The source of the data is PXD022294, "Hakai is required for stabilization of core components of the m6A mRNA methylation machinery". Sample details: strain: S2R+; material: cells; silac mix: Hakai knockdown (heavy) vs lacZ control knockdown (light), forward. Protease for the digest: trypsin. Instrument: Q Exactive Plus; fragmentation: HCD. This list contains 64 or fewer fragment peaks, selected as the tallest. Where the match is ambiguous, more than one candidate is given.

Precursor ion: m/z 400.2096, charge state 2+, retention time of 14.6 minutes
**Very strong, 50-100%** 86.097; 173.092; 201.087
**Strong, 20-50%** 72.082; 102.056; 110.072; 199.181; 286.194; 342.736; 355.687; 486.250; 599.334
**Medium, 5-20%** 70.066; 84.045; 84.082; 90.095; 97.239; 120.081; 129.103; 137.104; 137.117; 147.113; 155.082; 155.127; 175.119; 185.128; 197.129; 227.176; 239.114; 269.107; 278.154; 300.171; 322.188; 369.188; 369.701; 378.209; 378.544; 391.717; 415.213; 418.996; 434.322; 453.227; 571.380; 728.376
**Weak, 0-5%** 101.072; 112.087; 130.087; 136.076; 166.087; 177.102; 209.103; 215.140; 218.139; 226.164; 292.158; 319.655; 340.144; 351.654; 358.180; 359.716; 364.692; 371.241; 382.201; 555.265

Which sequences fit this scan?
AELAHMK - 0.99

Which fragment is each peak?
84.045 imm. E-H2O | 84.082 imm. K-NH3 | 86.097 imm. L/I | 102.056 imm. E | 110.072 imm. H | 129.103 y1-H2O | 130.087 y1-NH3 | 147.113 y1 | 173.092 a2 | 185.128 internal-LA | 201.087 b2 | 209.103 internal-AH | 269.107 internal-HM | 278.154 y2 | 300.171 y5++ | 322.188 internal-LAH | 340.144 internal-AHM | 355.687 y6-H2O++ | 364.692 y6++ | 415.213 y3 | 453.227 internal-LAHM | 486.250 y4 | 599.334 y5 | 728.376 y6

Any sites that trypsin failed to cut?
None present.

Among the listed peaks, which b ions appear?
b2.